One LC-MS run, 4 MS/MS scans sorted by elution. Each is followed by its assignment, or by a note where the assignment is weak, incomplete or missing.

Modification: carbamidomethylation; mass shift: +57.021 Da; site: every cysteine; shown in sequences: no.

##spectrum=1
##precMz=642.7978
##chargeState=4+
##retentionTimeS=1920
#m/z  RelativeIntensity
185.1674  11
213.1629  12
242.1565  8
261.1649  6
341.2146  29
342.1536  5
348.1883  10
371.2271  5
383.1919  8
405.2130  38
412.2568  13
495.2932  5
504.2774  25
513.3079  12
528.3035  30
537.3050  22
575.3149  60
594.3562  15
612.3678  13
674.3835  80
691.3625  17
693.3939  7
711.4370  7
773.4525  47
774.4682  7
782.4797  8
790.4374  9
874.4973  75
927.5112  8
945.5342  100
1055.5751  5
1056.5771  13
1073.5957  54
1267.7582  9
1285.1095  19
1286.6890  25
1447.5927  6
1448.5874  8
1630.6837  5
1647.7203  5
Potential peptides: no reliable match

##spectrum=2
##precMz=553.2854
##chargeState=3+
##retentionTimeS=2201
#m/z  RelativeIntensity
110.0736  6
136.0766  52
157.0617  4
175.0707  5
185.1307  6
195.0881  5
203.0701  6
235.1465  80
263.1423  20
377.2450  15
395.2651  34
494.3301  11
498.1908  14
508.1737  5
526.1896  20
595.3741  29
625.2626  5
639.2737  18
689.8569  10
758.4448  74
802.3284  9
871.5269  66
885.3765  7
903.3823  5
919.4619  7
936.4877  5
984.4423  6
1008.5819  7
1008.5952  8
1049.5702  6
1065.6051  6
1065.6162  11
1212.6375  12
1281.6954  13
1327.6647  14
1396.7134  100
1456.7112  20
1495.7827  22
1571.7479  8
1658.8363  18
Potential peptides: unknown

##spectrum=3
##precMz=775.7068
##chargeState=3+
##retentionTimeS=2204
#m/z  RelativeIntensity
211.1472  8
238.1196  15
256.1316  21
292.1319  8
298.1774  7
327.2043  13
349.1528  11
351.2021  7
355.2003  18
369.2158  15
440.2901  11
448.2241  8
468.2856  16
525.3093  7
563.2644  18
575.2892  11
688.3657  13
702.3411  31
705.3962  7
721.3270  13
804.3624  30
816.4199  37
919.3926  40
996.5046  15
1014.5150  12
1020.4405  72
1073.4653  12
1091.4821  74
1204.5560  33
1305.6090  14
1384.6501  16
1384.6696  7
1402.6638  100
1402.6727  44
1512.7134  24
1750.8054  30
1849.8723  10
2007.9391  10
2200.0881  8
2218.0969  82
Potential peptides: unassigned

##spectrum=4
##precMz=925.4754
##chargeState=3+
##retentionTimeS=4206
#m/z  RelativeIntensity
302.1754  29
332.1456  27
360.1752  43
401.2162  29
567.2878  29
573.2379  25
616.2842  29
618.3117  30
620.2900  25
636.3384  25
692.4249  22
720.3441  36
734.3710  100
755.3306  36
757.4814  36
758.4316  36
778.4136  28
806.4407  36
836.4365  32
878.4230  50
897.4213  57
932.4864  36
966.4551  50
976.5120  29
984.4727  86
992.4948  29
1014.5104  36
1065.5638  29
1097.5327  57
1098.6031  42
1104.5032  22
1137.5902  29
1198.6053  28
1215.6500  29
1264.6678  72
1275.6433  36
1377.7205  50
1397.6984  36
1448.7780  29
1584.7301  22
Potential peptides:
#1 THINLLCGGVAGAIAQTISYPFDVTR, 0.90
Elemental formula: C123H196N34O37S
Peaks accounted for:
mz,ion
734.37,y6
966.46,y8-18
984.47,y8
1065.56,b10
1198.61,y10
1264.67,b13
1377.72,b14
1397.70,y12
1448.78,b15

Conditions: The digesting enzyme was trypsin.